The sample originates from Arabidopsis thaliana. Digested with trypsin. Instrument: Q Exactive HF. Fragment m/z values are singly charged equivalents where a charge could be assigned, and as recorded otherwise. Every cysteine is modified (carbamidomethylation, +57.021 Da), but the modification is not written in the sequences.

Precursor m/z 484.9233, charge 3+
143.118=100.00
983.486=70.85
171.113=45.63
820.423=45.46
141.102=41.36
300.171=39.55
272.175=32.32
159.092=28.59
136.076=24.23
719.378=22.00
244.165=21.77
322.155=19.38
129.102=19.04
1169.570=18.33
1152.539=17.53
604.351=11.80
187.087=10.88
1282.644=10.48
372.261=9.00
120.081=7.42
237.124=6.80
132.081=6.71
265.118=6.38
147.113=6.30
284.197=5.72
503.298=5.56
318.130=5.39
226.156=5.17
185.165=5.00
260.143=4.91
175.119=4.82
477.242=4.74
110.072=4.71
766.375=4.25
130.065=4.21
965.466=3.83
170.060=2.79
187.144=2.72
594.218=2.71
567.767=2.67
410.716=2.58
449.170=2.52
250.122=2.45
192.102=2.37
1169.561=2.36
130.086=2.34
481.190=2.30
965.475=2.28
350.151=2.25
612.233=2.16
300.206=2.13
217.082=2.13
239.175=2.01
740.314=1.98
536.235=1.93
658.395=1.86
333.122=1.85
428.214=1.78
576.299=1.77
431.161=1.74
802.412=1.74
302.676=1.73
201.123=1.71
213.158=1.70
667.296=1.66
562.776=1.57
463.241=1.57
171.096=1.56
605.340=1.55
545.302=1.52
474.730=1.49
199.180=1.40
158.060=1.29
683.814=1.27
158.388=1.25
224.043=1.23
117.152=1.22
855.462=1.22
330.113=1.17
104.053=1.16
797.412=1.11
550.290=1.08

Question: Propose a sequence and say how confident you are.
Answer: AVLWYTDTMKPK (confident)

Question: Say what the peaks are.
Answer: immonium M (104.053), y1-H2O (129.102), y1-NH3 (130.086), immonium Y (136.076), a2 (143.118), y1 (147.113), immonium W (159.092), b2 (171.113), VL-CO internal (185.165), VL internal (213.158), TD internal (217.082), y2-H2O (226.156), YT-CO internal (237.124), y2 (244.165), MK internal (260.143), YT internal (265.118), LW-CO internal (272.175), b3 (284.197), LW internal (300.171), y5++ (302.676), TDT internal (318.130), WY-CO internal (322.155), WY internal (350.151), y3 (372.261), y7++ (410.716), TDTM internal (449.170), YTDT internal (481.190), y4 (503.298), y5 (604.351), y6 (719.378), y7-H2O (802.412), y7 (820.423), y8-H2O (965.475), y8 (983.486), y9-NH3 (1152.539), y9 (1169.570), y10 (1282.644)

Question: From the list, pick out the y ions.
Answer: y1, y2, y3, y4, y5, y6, y7, y8, y9 and y10.

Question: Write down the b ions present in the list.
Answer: b2 and b3.

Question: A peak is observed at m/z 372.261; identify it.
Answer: m/z 372.261 is identified as y3, representing the last 3 residues (KPK), charge 1+.

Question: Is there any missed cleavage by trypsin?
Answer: There are none.